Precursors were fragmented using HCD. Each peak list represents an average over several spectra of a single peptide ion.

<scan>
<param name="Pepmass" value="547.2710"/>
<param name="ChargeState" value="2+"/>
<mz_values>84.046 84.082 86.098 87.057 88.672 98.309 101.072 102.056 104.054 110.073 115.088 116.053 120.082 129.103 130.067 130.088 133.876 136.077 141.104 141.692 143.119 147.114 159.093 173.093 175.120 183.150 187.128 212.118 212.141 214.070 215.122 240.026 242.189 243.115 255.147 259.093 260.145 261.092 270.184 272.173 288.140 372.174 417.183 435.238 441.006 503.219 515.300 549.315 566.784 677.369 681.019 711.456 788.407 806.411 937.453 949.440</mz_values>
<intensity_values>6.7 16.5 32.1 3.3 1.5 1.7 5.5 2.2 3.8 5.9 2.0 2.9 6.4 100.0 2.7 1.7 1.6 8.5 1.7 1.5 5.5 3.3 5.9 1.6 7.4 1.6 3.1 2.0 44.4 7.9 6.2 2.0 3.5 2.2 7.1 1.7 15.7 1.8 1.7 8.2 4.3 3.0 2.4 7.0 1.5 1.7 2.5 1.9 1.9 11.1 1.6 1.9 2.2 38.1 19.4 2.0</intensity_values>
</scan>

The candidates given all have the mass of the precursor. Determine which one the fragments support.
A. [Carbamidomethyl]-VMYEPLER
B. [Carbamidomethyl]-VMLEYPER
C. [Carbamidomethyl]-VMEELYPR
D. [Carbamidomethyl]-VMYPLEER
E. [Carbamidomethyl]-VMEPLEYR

C
The number of matched b and y ions is 4 for A, 4 for B, 8 for C, 4 for D and 6 for E.

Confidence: 95%
Annotated peaks: 175.120: y1+ | 272.173: y2+ | 435.238: y3+ | 677.369: y5+ | 806.411: y6+ | 937.453: y7+ | 288.140: b2+ | 417.183: b3+ | 255.147: y2-NH3+ | 788.407: y6-H2O+ | 129.103: a1+ | 260.145: a2+ | 259.093: int(EE) | 261.092: int(ME) | 372.174: int(EEL) | 503.219: int(MEEL) | 84.046: Imm-E-H2O | 86.098: Imm-L/I | 102.056: Imm-E | 104.054: Imm-M | 136.077: Imm-Y